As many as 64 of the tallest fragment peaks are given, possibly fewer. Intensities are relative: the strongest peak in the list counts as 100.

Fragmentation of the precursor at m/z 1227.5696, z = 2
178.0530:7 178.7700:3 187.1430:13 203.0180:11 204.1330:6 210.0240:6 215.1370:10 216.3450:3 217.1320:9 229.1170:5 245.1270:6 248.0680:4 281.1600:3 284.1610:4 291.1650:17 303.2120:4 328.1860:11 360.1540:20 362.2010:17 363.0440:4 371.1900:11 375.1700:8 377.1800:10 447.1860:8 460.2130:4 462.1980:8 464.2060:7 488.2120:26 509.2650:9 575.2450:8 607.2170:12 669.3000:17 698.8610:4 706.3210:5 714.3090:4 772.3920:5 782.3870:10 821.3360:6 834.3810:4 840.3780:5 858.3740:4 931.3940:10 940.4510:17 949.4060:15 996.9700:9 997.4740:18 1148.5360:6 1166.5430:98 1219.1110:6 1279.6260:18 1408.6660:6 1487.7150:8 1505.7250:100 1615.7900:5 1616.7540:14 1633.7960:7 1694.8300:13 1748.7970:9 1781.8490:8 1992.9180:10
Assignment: TLC(cam)SPFDQPELPEGTLC(cam)FASGK, probability 0.99
PTMs: carbamidomethylation on C3 and carbamidomethylation on C17; Calculated mass: 2453.1243 Da; Residues the ladder does not order: T1-L2, P5-F6, P12-E13, G14-T15, G21-K22
Fragment annotation: 187.1430 a2+ | 204.1330 y2+ | 215.1370 b2+ | 217.1320 PF-CO internal | 245.1270 PF internal | 248.0680 C(cam)S internal | 291.1650 y3+ | 360.1540 PFD internal | 362.2010 y4+ | 375.1700 b3+ | 447.1860 SPFD internal | 462.1980 b4+ | 488.2120 PFDQ internal | 509.2650 y5+ | 669.3000 y6+ | 706.3210 b6+ | 714.3090 PFDQPE internal | 782.3870 y7+ | 821.3360 b7+ | 931.3940 b8-H2O+ | 940.4510 y9+ | 949.4060 b8+ | 996.9700 y18++ | 997.4740 y18++ M+1 | 1148.5360 y11-H2O+ | 1166.5430 y11+ | 1279.6260 y12+ | 1408.6660 y13+ | 1487.7150 y14-H2O+ | 1505.7250 y14+ | 1615.7900 y15-H2O+ | 1616.7540 y15-NH3+ | 1633.7960 y15+ | 1748.7970 y16+ | 1992.9180 y18+

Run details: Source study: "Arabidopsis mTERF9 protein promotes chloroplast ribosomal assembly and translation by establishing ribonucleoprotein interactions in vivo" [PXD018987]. The sample was obtained from Arabidopsis thaliana. Enzymatic digestion was performed using trypsin. Spectra were acquired on Q Exactive.